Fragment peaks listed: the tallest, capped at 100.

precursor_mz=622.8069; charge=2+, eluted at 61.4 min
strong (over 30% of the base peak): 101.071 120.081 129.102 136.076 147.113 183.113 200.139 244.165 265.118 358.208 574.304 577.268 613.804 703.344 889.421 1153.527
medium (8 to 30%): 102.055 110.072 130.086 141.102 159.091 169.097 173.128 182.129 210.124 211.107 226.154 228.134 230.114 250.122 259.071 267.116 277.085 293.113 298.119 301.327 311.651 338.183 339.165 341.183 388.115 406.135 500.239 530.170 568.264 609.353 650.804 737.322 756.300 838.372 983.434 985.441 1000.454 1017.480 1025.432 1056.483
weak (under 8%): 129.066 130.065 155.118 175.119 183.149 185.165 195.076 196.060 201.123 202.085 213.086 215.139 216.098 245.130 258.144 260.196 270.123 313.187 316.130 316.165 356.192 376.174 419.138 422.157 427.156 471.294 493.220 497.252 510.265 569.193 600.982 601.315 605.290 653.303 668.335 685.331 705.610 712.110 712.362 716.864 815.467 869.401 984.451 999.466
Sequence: QVQWECINPK
Match confidence: 0.99
PTMs: none; Chemical formula: C55H85N15O16S; Calculated monoisotopic mass: 1243.6019 Da; Mass error: -2.2 ppm; Explained intensity: 46%; Cleavages seen: 8 of 9; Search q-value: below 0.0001; Protein match: Copine-4 (Cpne4, Q8BLR2); Protein positions: 260-269; Measured neutral mass: 1243.599 Da
Ion assignments:
147.113 y1
244.165 y2
358.208 y3
471.294 y4
574.304 y5
703.344 y6
889.421 y7
1017.480 y8
228.134 b2
356.192 b3
129.102 y1-H2O
130.086 y1-NH3
226.154 y2-H2O
341.183 y3-NH3
685.331 y6-H2O
999.466 y8-H2O
1000.454 y8-NH3
500.239 y8-H2O(2+)
210.124 b2-H2O
211.107 b2-NH3
338.183 b3-H2O
339.165 b3-NH3
653.303 b5-H2O
869.401 b7-H2O
983.434 b8-H2O
101.071 a1
200.139 a2
613.804 p-H2O(2+)
298.119 WE-H2O internal
316.130 WE internal
419.138 WEC internal
102.055 immonium E
159.091 immonium W
Likely interfering peptide: YEEM(ox)FPAFTDSRECK [z=3] - y2 250.122, b2 293.113, b3 422.157, b4 569.193, y6 737.322, y7 838.372, y8 985.441, y9 1056.483, y10 1153.527

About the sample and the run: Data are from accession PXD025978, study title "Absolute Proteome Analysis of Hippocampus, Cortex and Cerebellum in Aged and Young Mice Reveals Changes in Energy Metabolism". The sample was sourced from Mus musculus. Conditions of this sample: strain: C57BL/10J; extract: SDS lysate, MED FASP LysC and trypsin digest. The digestion used trypsin. How were the spectra acquired? On Q Exactive HF, using HCD.